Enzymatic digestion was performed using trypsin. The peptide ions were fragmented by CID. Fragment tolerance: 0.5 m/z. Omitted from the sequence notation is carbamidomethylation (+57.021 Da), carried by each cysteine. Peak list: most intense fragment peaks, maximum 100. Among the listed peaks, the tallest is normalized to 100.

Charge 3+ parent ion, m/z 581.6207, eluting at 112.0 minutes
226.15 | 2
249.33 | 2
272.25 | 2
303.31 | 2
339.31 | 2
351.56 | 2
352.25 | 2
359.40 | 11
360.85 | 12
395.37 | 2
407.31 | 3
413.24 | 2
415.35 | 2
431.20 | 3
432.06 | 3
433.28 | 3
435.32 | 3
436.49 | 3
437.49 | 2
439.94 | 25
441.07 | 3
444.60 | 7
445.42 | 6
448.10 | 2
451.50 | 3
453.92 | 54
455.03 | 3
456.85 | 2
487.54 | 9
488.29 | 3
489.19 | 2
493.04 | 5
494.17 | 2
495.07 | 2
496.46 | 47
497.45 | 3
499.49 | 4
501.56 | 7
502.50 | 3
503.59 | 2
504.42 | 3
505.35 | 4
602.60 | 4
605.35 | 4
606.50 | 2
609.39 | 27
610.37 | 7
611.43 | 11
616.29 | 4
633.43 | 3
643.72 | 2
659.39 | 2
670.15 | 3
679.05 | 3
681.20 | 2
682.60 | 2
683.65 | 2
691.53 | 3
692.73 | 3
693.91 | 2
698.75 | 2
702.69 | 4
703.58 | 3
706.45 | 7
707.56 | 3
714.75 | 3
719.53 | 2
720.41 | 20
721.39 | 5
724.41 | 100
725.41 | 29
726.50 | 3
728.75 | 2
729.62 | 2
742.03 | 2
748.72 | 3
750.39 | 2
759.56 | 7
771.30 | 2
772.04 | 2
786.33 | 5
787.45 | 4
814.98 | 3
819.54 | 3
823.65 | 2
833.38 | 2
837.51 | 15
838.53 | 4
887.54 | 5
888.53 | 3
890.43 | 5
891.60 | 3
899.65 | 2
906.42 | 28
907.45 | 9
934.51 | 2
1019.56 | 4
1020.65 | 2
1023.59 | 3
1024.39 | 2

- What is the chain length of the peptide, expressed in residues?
  The peptide has 14 residues.

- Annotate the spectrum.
  359.40 (y3) | 609.39 (y5) | 724.41 (y6) | 837.51 (y7) | 1023.59 (y8) | 226.15 (b2) | 339.31 (b3) | 605.35 (b5) | 720.41 (b6) | 360.85 (b6(2+)) | 906.42 (b7) | 453.92 (b7(2+)) | 1019.56 (b8) | 611.43 (b10(2+)) | 610.37 (y5 13C) | 721.39 (b6 13C) | 725.41 (y6 13C) | 838.53 (y7 13C) | 907.45 (b7 13C) | 1020.65 (b8 13C)

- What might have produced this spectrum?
  PQLHEDWIDSYALR
Confidence in the match: almost certain, 99%

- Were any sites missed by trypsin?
  The peptide contains none.

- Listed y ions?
  y3, y5, y6, y7 and y8.